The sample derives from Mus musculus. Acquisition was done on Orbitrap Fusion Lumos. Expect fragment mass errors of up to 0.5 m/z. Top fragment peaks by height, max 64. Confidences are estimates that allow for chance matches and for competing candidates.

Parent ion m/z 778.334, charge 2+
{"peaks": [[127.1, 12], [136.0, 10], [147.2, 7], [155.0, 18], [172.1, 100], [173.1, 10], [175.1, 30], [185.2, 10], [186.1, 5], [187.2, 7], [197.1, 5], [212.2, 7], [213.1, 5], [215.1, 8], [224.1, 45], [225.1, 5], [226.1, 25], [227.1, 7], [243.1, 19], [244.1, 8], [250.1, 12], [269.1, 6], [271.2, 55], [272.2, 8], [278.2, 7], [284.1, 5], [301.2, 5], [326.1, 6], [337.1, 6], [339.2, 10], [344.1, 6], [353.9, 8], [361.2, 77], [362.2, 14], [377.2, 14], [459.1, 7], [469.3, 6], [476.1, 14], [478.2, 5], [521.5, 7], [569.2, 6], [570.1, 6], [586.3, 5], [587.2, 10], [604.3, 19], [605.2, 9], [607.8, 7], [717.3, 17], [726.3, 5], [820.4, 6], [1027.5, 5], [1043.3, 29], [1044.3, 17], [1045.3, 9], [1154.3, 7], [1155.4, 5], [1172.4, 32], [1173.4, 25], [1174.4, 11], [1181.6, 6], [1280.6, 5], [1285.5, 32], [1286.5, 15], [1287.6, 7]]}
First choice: CS[Phospho]NEKGYFAVTEK
Conf.: 0.95
Chemical formula: C64H99N16O25PS
Intensity explained: 21%
Bonds covered: 6 of 12
Protein's organism: Mus musculus
Assignments: 271.2 (b2) | 1285.5 (y11) | 243.1 (a2) | 1286.5 (y11 13C) | 377.2 (y3) | 476.1 (y4) | 136.0 (immonium Y) | 147.2 (y1) | 459.1 (y4-NH3) | 1280.6 (b11) | 586.3 (y10(2+)) | 301.2 (b6-H3PO4(2+))